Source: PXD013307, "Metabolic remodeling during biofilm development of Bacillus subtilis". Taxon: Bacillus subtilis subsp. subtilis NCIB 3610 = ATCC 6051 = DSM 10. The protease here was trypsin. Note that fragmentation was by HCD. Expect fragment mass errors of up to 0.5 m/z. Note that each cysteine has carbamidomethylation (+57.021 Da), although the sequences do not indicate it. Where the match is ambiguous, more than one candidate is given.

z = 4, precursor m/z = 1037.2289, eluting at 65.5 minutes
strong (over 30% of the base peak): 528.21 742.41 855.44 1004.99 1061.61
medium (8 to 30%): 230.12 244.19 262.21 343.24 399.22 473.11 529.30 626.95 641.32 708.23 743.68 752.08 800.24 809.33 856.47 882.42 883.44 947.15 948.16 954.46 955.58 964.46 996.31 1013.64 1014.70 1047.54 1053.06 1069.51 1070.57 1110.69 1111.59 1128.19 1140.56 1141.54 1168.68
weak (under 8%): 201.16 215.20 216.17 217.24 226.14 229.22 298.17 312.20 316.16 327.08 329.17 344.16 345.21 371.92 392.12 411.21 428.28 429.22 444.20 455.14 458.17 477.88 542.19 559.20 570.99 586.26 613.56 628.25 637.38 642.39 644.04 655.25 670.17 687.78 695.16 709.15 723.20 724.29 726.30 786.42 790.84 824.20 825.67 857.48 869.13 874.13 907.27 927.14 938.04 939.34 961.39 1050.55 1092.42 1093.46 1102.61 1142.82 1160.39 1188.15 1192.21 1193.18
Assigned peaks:
262.21 y2 +SR
399.22 y3 +H
528.21 y4 +E
641.32 y5 +I
742.41 y6 +T
855.44 y7 +I
954.46 y8 +V
1069.51 y9 +D
1140.56 y10 +A
1013.64 y18++
1192.21 y21++ +EDI
345.21 b3 +NET
473.11 b4 +Q
586.26 b5 +I
961.39 b8 +HTH
1092.42 b9 +M
626.95 b10++ +C
809.33 b13++ +YSN
947.15 b15++ +FE
1110.69 b18++ +DIV
327.08 b3-H2O
455.14 b4-H2O
244.19 b2 or y2-H2O
752.08 b12++ or y20+++
882.42 b14++ or y23+++
964.46 y17++ or b24+++
529.30 y4 M+1
642.39 y5 M+1
856.47 y7 M+1
1070.57 y9 M+1
1093.46 b9 M+1
1141.54 y10 M+1
Candidate sequences:
#1 NETQIHTHMCYSNFEDIVDTINDLDADVITIEHSR, probability 99%
Monoisotopic mass: 4144.8742 Da; Bond coverage: 20 of 34; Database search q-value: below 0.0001; Order taken from the database: N1-T3, H6-H8, Y11-N13, D16-I17, D19-D25, S34-R35